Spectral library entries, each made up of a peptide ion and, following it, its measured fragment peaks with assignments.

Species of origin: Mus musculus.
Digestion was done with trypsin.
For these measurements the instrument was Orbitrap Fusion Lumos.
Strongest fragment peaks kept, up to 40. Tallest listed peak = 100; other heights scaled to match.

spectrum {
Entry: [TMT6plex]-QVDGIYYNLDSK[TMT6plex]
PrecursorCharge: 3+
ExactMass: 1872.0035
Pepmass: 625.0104
mz|RelativeIntensity|annotation
120.081|22|
136.076|100|imm. Y
158.093|9|
159.092|18|
169.134|12|
175.119|28|
197.129|16|
213.087|10|
230.171|90|intact tag
240.135|21|
248.181|23|
322.188|10|
358.230|12|b1
368.194|44|
376.276|80|y1
392.749|9|
404.222|9|
441.275|15|
446.741|13|
463.308|40|y2
473.329|21|
481.278|18|
489.361|16|
536.307|36|
538.299|11|
572.325|22|b3
578.336|38|y3
586.341|13|
607.345|33|
616.354|11|
629.347|48|b4
678.367|9|
691.419|10|y4
701.440|10|
714.436|31|a5
718.377|12|
735.403|17|
742.431|41|b5
755.415|11|
905.494|31|b6
}
ID confidence: 0.99

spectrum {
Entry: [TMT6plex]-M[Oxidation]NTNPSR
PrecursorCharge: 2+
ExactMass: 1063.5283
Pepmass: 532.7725
mz|RelativeIntensity|annotation
149.045|7|
158.092|4|y1-NH3
167.056|5|
175.119|20|y1
221.085|11|
225.043|12|
230.170|11|intact tag
239.095|15|
245.125|3|y2-NH3
285.213|2|
299.062|8|
313.207|3|
324.167|3|
330.235|3|
342.178|13|y3-NH3
359.204|5|y3
373.240|13|
427.252|3|b2-CH4SO
456.220|3|y4-NH3
465.254|29|
473.247|3|y4
478.759|3|
491.768|6|
500.773|100|p-CH4SO++
514.262|2|
525.260|5|
528.254|4|
528.299|6|b3-CH4SO
550.750|3|
614.346|4|
642.342|17|b4-CH4SO
688.338|8|y6
706.341|3|b4
771.377|5|
798.433|2|
826.425|3|b6-CH4SO
828.399|2|
842.413|9|
843.413|19|
846.421|12|
}
ID confidence: 0.99

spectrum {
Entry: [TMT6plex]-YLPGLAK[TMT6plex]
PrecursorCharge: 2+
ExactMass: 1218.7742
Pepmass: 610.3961
mz|RelativeIntensity|annotation
120.081|6|
136.076|4|imm. Y
155.082|4|int. PG
173.150|5|
175.119|3|
175.157|3|
176.160|6|
186.153|4|
188.160|7|
230.171|100|intact tag
248.181|35|
268.166|7|int. LPG
315.260|3|
339.203|4|int. PGLA
343.255|4|
365.240|31|a1
376.277|33|y1
388.240|4|
392.251|4|
393.234|82|b1
447.314|19|y2
478.324|16|a2
506.319|35|b2
556.347|4|
557.346|6|
559.355|4|
560.355|4|
560.398|7|y3
578.398|5|
617.420|13|y4
660.393|5|b4
714.473|76|y5
745.483|4|a5
773.477|5|b5
827.557|12|y6
844.514|3|b6
990.619|3|
1061.655|6|
1062.658|11|
1065.666|6|
}
ID confidence: 0.99

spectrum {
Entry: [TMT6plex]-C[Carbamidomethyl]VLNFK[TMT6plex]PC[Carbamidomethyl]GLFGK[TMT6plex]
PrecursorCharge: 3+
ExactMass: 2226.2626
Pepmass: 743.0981
mz|RelativeIntensity|annotation
120.081|49|imm. F
136.076|6|
167.082|4|
173.150|4|
185.093|4|
186.153|5|
188.160|6|
230.171|82|intact tag
248.181|100|
315.260|9|
343.255|24|
362.207|6|a1
376.276|26|y1
390.202|13|b1
433.298|9|y2
456.339|3|
459.313|6|
461.275|4|a2
462.328|4|
489.270|9|b2
490.324|16|
505.320|4|
507.350|10|
577.352|4|
580.367|10|y3
590.387|4|
596.868|5|
602.354|7|b3
610.866|8|b6++
615.331|4|
618.383|17|
716.398|10|b4
750.472|4|y5
784.457|4|
863.466|3|b5
880.492|5|
962.515|4|
1007.555|22|y7
1035.578|6|
1037.079|5|
}
ID confidence: 0.99

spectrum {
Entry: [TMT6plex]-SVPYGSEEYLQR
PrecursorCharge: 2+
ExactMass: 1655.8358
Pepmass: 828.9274
mz|RelativeIntensity|annotation
136.076|30|imm. Y
158.093|8|y1-NH3
167.093|12|
175.119|46|y1
176.160|8|
188.160|8|
230.171|80|intact tag
233.129|9|int. PY-CO
248.181|7|
249.160|7|
255.146|9|
261.124|7|int. PY
269.125|7|
272.172|9|
286.152|14|y2-NH3
287.192|8|
289.208|28|a1
299.193|7|
303.178|6|y2
317.203|100|b1
318.146|7|int. PYG
376.276|15|
388.276|43|a2
398.261|9|b2-H2O
405.177|7|int. PYGS
416.271|36|b2
534.221|7|int. PYGSE
579.326|17|y4
663.263|11|int. PYGSEE
708.368|15|y5
733.409|8|b5
798.327|6|
820.442|7|b6
949.483|10|b7
981.462|14|y8
1078.524|14|b8
1241.578|48|b9
1498.716|6|
1499.712|18|
1501.721|12|
}
ID confidence: 0.99

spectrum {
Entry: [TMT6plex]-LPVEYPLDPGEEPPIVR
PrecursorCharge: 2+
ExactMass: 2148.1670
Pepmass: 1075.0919
mz|RelativeIntensity|annotation
169.134|14|int. PV-CO
173.150|4|
175.119|15|y1
176.160|4|
183.149|8|int. PL-CO
188.160|4|
197.129|12|int. PV
211.144|7|int. PL
229.187|4|
230.171|100|intact tag
274.188|4|y2
284.125|4|int. PGE
308.197|9|int. PPI
315.260|29|a1
326.171|22|int. PVE
343.255|43|b1
407.266|11|int. PPIV
413.167|5|int. PGEE
424.293|3|
440.308|6|b2
467.298|4|y4-NH3
484.325|4|y4
489.234|5|int. PVEY
510.219|5|int. PGEEP
511.380|3|a3
521.345|9|
539.376|5|b3
564.350|17|y5-NH3
581.378|62|y5
640.423|6|a4
668.419|18|b4
710.421|7|y6
720.358|4|
803.487|4|a5
819.428|3|
831.482|5|b5
975.522|3|y9-H2O
976.513|3|y9-NH3
993.536|69|y9
1156.646|4|b8
}
ID confidence: 0.99